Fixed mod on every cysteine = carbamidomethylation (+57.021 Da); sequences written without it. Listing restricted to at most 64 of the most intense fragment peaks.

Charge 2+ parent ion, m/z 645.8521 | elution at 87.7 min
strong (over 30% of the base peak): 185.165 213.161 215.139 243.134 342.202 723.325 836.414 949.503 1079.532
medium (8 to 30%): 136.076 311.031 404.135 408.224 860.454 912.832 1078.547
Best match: VLELIGEENFK
Estimated confidence: 0.99
Also possible: n/a
Calculated monoisotopic mass: 1289.6867 Da | Intensity explained: 82% | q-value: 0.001 | Taxon: Hypsibius exemplaris | Observed mass: 1289.690 Da | Order taken from the database: V1-L2, G6-E8, N9-K11
Interpreted peaks:
185.165 a2
723.325 y6
213.161 b2
836.414 y7
342.202 b3
949.503 y8
215.139 int LE-CO
243.134 int LE
1078.547 y9
408.224 y3

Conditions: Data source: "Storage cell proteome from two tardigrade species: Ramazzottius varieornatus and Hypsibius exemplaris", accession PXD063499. The study's record names Ramazzottius varieornatus and Hypsibius exemplaris. Recorded for this sample: material: storage cells; treatment: starved 48 h. Digestion was done with trypsin. MS/MS on Orbitrap Exploris 480, fragmentation by HCD.